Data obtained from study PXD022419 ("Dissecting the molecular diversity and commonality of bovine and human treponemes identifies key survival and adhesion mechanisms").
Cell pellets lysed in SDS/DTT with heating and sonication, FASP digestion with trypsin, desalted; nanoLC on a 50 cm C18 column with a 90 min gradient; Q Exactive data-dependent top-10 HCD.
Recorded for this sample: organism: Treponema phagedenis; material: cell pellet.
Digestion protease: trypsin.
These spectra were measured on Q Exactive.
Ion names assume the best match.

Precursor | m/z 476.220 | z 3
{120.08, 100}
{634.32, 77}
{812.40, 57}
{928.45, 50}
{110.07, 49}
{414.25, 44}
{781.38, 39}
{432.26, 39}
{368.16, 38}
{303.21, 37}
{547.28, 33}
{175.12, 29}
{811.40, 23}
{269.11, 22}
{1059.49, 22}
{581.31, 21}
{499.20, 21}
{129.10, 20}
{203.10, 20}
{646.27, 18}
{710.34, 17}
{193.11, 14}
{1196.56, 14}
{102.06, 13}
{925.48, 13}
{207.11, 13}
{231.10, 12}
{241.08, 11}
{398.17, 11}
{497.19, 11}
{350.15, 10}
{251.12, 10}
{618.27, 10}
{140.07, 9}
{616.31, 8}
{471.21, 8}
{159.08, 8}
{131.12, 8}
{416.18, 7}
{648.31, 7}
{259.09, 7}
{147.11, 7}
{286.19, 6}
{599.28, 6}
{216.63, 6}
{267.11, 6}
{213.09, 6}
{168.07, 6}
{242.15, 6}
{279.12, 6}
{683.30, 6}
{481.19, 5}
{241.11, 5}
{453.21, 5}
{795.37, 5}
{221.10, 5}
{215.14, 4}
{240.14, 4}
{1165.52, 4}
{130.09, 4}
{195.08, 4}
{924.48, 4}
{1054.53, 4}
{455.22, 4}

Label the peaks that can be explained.
102.06: immonium E
110.07: immonium H
120.08: immonium F
175.12: y1
203.10: a2
213.09: b2-H2O
216.63: y3 2+
231.10: b2
241.11: internal HM-CO
251.12: internal MF-CO
267.11: internal EH
269.11: internal HM
279.12: internal MF
286.19: y2-NH3
303.21: y2
350.15: b3-H2O
368.16: b3
414.25: y3-H2O
416.18: internal HMF
432.26: y3
471.21: a4
481.19: b4-H2O
499.20: b4
547.28: y4
616.31: y5-H2O
618.27: a5
634.32: y5
646.27: b5
781.38: y6
928.45: y7
1059.49: y8
1196.56: y9

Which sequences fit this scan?
TEHMFFSDEKR 99%

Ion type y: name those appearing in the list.
y1, y2, y3, y4, y5, y6, y7, y8 and y9.